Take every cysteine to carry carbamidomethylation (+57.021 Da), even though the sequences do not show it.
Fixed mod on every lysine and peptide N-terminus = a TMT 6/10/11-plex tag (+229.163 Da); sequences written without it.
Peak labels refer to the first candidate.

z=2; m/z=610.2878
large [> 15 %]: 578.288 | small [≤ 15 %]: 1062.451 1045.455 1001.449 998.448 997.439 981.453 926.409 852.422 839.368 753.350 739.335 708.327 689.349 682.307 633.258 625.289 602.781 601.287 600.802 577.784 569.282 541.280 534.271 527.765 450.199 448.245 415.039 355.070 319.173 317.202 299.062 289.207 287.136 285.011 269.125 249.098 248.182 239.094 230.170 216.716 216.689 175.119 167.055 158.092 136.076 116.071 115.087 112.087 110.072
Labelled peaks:
112.087 → imm(R-NH3)
136.076 → imm(Y)
158.092 → y1-NH3
175.119 → y1
230.170 → intact tag
287.136 → y2-NH3
289.207 → a1
317.202 → b1
448.245 → b2
450.199 → y3-NH3
578.288 → precursor-CH4SO^2
601.287 → precursor-H2O^2
625.289 → y5
682.307 → b4
689.349 → b5-CH4SO
708.327 → y6-CH4SO
753.350 → b5
839.368 → y7-CH4SO
981.453 → b7-CH4SO
1045.455 → b7
Candidates, best first:
* SMM(ox)SAYER (prob. 0.90)
* SM(ox)MSAYER (prob. 0.05)
The peaks do not settle the modification site.
Modifications: oxidation on M3; Monoisotopic mass: 1218.5576 Da; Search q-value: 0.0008; Source protein: Protein SON (Son, F1MAQ7); Species: Rattus norvegicus; Order not fixed by the main ion series: Y6-E7

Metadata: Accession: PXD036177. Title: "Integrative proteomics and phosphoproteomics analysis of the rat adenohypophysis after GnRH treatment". Sample organism: Rattus norvegicus. Experimental condition: material: adenohypophysis; multiplexed conditions: negative control and GnRH (gonadorelin) treated. Proteins were cut into peptides with trypsin. The spectra come from Q Exactive HF, and fragmentation was by HCD.